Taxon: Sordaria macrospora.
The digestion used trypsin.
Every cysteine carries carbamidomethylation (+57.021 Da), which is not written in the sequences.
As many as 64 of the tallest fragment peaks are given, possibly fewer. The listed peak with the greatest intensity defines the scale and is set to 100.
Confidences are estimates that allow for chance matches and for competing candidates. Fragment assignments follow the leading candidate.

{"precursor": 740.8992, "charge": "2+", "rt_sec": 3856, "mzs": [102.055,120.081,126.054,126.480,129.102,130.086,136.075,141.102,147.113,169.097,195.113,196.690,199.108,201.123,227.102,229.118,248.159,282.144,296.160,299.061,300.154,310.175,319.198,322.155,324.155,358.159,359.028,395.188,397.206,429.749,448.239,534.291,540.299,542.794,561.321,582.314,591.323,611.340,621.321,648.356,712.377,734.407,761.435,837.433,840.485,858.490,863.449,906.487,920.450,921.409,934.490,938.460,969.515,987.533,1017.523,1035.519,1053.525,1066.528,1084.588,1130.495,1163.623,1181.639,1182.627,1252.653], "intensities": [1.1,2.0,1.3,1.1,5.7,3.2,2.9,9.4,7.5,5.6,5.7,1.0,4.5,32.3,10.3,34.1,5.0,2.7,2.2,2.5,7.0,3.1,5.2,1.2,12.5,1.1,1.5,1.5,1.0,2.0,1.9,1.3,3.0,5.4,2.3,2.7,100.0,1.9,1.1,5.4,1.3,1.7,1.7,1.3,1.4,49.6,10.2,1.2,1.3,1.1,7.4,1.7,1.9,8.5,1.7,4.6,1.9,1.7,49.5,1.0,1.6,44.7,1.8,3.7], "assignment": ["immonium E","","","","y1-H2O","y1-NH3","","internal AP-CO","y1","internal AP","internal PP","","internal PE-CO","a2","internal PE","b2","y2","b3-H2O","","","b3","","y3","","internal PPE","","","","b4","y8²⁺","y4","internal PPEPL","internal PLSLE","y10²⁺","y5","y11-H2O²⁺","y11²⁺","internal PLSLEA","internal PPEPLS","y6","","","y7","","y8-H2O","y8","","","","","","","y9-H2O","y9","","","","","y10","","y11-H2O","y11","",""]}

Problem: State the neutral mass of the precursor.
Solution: 1479.784 Da, from (m/z − 1.00728) × 2.

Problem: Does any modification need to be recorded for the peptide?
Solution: No.

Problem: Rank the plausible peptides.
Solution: DIAPPEPLSLEATK
Certainty: 99%

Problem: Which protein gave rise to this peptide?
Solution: BTB domain-containing protein (SMACR_07310, A0A8S8ZHR1), residues 650 to 663.

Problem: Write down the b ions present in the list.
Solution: b2, b3 and b4.

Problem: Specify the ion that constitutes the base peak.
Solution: Ion: y11²⁺. m/z: 591.323. Corresponds to the last 11 residues (PPEPLSLEATK), charge 2+.

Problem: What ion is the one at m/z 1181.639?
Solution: mz=1181.639; ion=y11; description=the last 11 residues (PPEPLSLEATK), charge 1+